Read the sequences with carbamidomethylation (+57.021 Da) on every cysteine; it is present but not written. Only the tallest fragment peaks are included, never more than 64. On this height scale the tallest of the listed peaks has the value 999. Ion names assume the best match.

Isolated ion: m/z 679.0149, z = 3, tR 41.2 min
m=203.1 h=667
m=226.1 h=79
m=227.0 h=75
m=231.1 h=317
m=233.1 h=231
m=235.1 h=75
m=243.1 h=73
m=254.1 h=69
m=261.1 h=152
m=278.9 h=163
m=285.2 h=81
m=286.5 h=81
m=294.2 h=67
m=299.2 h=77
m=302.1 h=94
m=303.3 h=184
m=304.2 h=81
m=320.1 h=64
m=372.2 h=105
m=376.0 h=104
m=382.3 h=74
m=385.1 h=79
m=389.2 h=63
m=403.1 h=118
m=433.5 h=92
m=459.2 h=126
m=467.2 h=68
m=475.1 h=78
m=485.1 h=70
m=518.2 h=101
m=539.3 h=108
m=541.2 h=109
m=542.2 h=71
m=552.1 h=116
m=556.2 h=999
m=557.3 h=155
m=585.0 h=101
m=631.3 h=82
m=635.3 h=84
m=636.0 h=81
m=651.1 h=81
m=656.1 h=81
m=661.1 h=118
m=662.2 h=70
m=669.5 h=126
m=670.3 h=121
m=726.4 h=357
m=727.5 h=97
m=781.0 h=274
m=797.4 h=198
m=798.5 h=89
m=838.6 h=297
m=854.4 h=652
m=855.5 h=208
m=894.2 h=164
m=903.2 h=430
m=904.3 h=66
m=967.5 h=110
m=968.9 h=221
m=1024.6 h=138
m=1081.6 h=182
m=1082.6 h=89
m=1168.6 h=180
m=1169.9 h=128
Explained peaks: y4 (459.2) | y5 +P (556.2) | y5^2 (278.9) | y6 +L (669.5) | y7 +G (726.4) | y8 +A (797.4) | y9 +G (854.4) | y10 +L (967.5) | y11 +G (1024.6) | y12 +G (1081.6) | y12^2 (541.2) | y13 +S (1168.6) | y13^2 (585.0) | y14^2 +T (635.3) | y17^2 +GFS (781.0) | y18^2 +D (838.6) | y19^2 +E (903.2) | y20^2 +M (968.9) | b2 +VM (231.1) | b4 +ED (475.1) | y2-H2O (285.2) | y3-NH3 (385.1) | y5-NH3 (539.3) | b6-H2O (661.1) | a2 (203.1) | y5 M+1 (557.3) | y7 M+1 (727.5) | y8 M+1 (798.5) | y9 M+1 (855.5) | y12 M+1 (1082.6)
Top hit: VMEDGFSTSGGLGAGLPGVKR, confident, 99%
Mods: none; Elemental formula: C87H143N25O29S; Precursor error: +1.2 ppm; Intensity explained: 68%; Backbone bonds with an ion: 15 of 20; Protein's organism: Bacillus subtilis; Stretches of unproven order: G5-S7, G18-R21

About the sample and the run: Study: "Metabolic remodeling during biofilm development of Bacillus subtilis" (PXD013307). The analysed material came from Bacillus subtilis subsp. subtilis NCIB 3610 = ATCC 6051 = DSM 10. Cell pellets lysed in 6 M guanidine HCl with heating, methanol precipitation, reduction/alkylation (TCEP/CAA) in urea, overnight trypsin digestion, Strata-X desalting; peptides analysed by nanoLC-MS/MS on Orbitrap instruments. Recorded for this sample: strain: NCIB 3610; material: pellicle biofilm cells; time: 32 h. Proteins were subjected to digestion with trypsin. Frag. method: HCD. Fragments were measured at unit resolution, so match them within 0.5 m/z.